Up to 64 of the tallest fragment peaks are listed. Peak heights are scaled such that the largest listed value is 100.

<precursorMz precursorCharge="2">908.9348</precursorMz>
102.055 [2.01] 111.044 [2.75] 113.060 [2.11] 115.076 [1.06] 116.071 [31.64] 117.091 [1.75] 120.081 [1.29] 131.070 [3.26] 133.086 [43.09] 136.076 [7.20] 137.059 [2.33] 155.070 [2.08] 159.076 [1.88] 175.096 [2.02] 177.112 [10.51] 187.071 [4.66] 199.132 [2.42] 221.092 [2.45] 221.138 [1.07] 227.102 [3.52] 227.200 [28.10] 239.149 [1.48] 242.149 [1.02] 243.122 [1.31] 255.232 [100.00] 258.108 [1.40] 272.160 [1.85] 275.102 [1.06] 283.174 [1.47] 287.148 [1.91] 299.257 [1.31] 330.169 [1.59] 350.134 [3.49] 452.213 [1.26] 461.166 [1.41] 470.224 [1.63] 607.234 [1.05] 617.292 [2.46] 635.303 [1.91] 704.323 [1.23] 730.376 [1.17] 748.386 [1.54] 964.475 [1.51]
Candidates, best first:
- SALTDFLSFLQEYGEP - 90%
Formula: C84H121N17O28; Matched intensity: 21%; Cleavages seen: 5 of 15; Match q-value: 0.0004; Neutral mass: 1815.855 Da; Stretches of unproven order: S1-A2, T4-F6, S8-E15
Marked peaks: 116.071 (y1+), 159.076 (b2+), 272.160 (b3+), 635.303 (b6+), 748.386 (b7+), 227.102 (y2-H2O+), 470.224 (b5-H2O+), 617.292 (b6-H2O+), 730.376 (b7-H2O+), 964.475 (b9-H2O+), 102.055 (imm. E), 120.081 (imm. F), 136.076 (imm. Y)

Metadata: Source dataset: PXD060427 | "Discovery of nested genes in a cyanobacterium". Organism of origin: Synechocystis sp. PCC 6803. The study combined ribosome profiling and deep proteomics to identify nested genes in the cyanobacterium Synechocystis sp. PCC 6803. FLAG-tagged proteins, including nested-gene products and their host-gene products, with sfGFP-FLAG as control, were expressed from a rhamnose-inducible plasmid and subjected to anti-FLAG co-immunoprecipitation in triplicate. Sample details: strain: PCC 6803 wild type; material: cells; genotype: wild type carrying rhamnose-inducible FLAG-tagged protein plasmid; medium: CD medium, high-density cultivation; time: 24 h after rhamnose induction; extract: anti-FLAG co-immunoprecipitation eluate. Protein cleavage by trypsin. Acquired on Q Exactive HF. Fragments with a clear isotope pattern were recalculated as singly charged ions.